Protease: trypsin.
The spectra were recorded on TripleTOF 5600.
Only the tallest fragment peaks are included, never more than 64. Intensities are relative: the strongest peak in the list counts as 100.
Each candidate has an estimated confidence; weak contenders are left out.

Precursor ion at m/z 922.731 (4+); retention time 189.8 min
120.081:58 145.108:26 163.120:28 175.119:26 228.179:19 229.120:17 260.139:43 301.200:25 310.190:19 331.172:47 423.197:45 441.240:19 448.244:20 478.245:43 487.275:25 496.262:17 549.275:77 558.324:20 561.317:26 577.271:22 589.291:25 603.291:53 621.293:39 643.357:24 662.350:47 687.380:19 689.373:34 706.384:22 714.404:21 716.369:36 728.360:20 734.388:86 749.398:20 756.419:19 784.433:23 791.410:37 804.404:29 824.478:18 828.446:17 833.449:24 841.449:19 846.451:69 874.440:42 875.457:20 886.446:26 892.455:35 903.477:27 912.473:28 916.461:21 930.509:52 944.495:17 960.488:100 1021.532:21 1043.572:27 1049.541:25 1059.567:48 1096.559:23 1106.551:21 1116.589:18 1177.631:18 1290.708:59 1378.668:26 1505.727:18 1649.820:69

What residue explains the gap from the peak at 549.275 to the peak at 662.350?
The residue matching the gap of 113.075 is leucine or isoleucine (L/I), residue mass 113.084.

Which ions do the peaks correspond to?
imm. F	120.081
whole tag	145.108
y1	175.119
b2	331.172
y4	448.244
b3	478.245
b4	549.275
b5	662.350
y7	749.398
int. PDADK[iTRAQ4plex]L	784.433
b6	791.410
y8-H2O	828.446
y8	846.451
b7-H2O	874.440
y9-NH3	886.446
b7	892.455
y9	903.477
y10	960.488
b17(2+)	1049.541
y11	1059.567
b9	1096.559
y14	1378.668

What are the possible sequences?
#1 [iTRAQ4plex]-ADFALETFGPDADK[iTRAQ4plex]LAFLVDGFVGGPGMITTAR (0.98)